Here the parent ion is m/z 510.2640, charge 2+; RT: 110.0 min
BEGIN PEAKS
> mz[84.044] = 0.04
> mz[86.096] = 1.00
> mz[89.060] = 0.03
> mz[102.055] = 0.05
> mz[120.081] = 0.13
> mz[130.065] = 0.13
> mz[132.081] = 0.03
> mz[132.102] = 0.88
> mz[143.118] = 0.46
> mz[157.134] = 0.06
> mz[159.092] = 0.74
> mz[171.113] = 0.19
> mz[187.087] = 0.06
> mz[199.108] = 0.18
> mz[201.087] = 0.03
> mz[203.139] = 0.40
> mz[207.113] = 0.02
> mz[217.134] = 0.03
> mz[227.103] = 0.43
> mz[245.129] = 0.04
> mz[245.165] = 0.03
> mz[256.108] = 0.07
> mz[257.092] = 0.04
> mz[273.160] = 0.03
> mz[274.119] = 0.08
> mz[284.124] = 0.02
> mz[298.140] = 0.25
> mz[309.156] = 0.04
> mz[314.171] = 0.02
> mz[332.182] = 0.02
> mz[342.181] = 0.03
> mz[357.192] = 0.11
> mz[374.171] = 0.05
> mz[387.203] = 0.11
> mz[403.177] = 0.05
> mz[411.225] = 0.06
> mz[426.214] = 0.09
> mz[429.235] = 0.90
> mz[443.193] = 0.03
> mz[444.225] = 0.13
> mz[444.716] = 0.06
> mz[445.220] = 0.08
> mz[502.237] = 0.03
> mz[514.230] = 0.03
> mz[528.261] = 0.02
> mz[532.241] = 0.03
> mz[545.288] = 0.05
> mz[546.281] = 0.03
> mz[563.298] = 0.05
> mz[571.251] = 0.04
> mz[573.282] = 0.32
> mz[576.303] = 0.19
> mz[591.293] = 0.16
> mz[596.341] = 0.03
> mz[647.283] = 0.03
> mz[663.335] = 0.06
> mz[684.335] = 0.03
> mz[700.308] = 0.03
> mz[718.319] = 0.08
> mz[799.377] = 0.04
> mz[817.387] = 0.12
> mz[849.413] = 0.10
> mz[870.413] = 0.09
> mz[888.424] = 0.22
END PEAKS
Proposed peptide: GLWSFPEAL
Probability correct: 99%
Molecular formula: C50H70N10O13 | Monoisotopic mass: 1018.5124 Da | Precursor mass error: +1.0 ppm | Matched intensity: 87% | Stretches of unproven order: G1-L2
Fragment matches: 84.044 imm E-H2O, 86.096 imm L/I, 102.055 imm E, 120.081 imm F, 132.102 y1, 143.118 a2, 159.092 imm W, 171.113 b2, 199.108 PE-CO internal, 201.087 EA internal, 203.139 y2, 217.134 FP-CO internal, 227.103 PE internal, 245.129 FP internal, 256.108 WS-H2O internal, 274.119 WS internal, 298.140 PEA internal, 314.171 y3-H2O, 332.182 y3, 357.192 b3, 374.171 FPE internal, 387.203 LWS internal, 411.225 y4-H2O, 426.214 b4-H2O, 429.235 y4, 444.225 b4, 563.298 a5, 573.282 b5-H2O, 576.303 y5, 591.293 b5, 663.335 y6, 799.377 b7-H2O, 817.387 b7, 849.413 y7, 870.413 b8-H2O, 888.424 b8

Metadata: Species sampled: Homo sapiens. Sample conditions: run type: fraction series; strain: SK-N-MC expressing HLA-A*02:01; material: cells; health: Ewing sarcoma; treatment: interferon gamma; dose: 100 IU/mL; time: 24 h; extract: HLA class I peptides (bb7.2 immunoprecipitation); fraction: 2. Digestion enzyme: none used. How were the spectra acquired? On Orbitrap Fusion, using HCD.